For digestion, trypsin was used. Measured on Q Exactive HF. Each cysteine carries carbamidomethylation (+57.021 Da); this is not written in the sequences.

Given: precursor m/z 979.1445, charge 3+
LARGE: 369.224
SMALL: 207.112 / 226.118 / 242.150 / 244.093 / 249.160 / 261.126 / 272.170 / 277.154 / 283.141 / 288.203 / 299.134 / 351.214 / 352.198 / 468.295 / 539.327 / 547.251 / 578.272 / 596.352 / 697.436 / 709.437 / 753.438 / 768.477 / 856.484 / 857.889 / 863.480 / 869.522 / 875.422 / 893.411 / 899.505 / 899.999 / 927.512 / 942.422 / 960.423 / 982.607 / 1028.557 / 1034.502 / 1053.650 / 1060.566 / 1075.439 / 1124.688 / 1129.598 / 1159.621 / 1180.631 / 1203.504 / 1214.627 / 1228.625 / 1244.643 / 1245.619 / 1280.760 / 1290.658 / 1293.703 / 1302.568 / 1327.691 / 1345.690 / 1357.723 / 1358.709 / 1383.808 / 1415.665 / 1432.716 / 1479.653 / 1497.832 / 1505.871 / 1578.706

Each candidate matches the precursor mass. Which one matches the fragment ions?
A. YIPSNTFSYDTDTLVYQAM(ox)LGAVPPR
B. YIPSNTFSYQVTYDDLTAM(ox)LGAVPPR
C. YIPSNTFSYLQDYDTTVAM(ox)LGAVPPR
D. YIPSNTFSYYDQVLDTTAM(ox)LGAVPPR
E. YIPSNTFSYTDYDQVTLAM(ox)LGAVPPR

D

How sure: 99%
Annotation:
* 369.224 = y3+
* 596.352 = y6+
* 249.160 = a2+
* 1357.723 = y13+
* 1244.643 = y12+
* 468.295 = y4+
* 927.512 = y9+
* 856.484 = y8+
* 709.437 = y7+
* 893.411 = b8-NH3+
* 1129.598 = y11+
* 1578.706 = b13+
* 539.327 = y5+
* 1028.557 = y10+
* 277.154 = b2+
* 1180.631 = y12-CH4SO+
* 242.150 = int LGA
* 351.214 = y3-H2O+
* 299.134 = int PSN
* 547.251 = int PSNTF
* 272.170 = y2+
* 261.126 = int M(ox)L
* 352.198 = y3-NH3+
* 1479.653 = b12+
* 244.093 = int DQ